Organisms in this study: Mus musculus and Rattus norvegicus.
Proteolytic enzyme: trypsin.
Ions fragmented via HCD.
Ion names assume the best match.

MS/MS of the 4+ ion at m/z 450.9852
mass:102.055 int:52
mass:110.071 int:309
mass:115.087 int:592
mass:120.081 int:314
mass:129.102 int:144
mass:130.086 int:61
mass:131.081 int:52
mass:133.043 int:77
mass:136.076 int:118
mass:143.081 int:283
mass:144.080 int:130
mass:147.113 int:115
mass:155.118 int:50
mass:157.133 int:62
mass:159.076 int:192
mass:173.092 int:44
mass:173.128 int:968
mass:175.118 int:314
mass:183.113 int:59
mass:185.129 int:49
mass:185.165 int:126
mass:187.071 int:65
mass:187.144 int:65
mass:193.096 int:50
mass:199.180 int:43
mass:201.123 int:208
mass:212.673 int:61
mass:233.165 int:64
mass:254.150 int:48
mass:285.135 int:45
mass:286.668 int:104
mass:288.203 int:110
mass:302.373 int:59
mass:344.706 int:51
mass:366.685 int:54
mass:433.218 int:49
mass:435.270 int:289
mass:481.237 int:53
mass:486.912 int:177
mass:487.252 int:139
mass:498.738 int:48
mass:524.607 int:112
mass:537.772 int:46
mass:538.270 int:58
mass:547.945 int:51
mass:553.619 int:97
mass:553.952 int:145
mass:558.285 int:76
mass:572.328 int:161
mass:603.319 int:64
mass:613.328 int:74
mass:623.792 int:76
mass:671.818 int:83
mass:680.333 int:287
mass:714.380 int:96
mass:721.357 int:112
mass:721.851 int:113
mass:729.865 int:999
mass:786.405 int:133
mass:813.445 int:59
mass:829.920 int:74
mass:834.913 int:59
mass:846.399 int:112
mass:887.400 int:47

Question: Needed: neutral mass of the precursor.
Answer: 1799.912 Da. Working: subtract the proton mass 1.00728 from the m/z, then multiply by 4.

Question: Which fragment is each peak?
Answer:
- Imm-E, 102.055
- Imm-H, 110.071
- a2, 115.087
- Imm-F, 120.081
- internal AS-CO, 131.081
- Imm-C(cam), 133.043
- b2, 143.081
- internal AS, 159.076
- internal SI-CO, 173.128
- y1, 175.118
- internal SI-H2O, 183.113
- internal SI, 201.123
- internal HF, 285.135
- y4^2+, 286.668
- y2, 288.203
- y5^2+, 366.685
- y14^4+, 433.218
- y3, 435.270
- y11^3+, 486.912
- y11^3+ M+1, 487.252
- y12^3+, 524.607
- y13^3+, 553.619
- y13^3+ M+1, 553.952
- y4, 572.328
- y9^2+, 623.792
- y10-NH3^2+, 671.818
- y10^2+, 680.333
- y11-NH3^2+, 721.357
- y11-NH3^2+ M+1, 721.851
- y11^2+, 729.865
- y12^2+, 786.405
- y13^2+, 829.920
- y6, 846.399

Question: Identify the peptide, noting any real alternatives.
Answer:
- AASIVLREDNC(cam)HFLR, very high, 99%